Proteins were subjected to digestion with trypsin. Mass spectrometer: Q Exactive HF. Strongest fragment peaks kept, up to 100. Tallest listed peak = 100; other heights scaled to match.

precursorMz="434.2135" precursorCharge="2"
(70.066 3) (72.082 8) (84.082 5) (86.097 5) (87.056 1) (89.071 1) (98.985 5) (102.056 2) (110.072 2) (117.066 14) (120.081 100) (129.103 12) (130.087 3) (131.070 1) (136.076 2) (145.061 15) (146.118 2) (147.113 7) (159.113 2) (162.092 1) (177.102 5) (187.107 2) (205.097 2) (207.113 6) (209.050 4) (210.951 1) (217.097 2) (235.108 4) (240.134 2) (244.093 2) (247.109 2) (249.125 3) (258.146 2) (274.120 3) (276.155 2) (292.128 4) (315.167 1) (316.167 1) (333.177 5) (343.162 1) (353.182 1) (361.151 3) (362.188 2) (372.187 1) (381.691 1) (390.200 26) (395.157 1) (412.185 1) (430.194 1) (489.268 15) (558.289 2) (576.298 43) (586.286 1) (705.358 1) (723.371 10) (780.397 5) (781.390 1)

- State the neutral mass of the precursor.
  866.412 Da, where the mass equals 2 times (m/z − 1.00728).

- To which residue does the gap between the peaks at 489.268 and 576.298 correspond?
  Gap: 87.030 | Match: serine (S) | Residue mass: 87.032

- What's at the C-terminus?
  Lysine (K).

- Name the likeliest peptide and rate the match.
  {"SGFSVGGEK": "99%"}

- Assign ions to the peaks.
  immonium V = 72.08 | immonium K-NH3 = 84.08 | immonium E = 102.06 | a2 = 117.07 | immonium F = 120.08 | y1-H2O = 129.10 | y1-NH3 = 130.09 | b2 = 145.06 | y1 = 147.11 | internal SV-CO = 159.11 | internal GF-CO = 177.10 | internal SV = 187.11 | internal GF = 205.10 | internal FS-CO = 207.11 | internal FS-H2O = 217.10 | internal FS = 235.11 | internal GGE = 244.09 | y2-H2O = 258.15 | b3-H2O = 274.12 | y2 = 276.16 | b3 = 292.13 | y3-H2O = 315.17 | y3 = 333.18 | internal VGGE = 343.16 | y7-H2O^2+ = 353.18 | b4-H2O = 361.15 | y7^2+ = 362.19 | y4-H2O = 372.19 | y8-H2O^2+ = 381.69 | y4 = 390.20 | y5 = 489.27 | y6-H2O = 558.29 | y6 = 576.30 | y7-H2O = 705.36 | y7 = 723.37 | y8 = 780.40

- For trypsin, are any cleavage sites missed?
  No, none.

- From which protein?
  Protein ASPARTIC PROTEASE IN GUARD CELL 1 (ASPG1, Q9LS40), residues 350 to 358 (other genes whose proteins hold it: 2).

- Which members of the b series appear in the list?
  b2 and b3.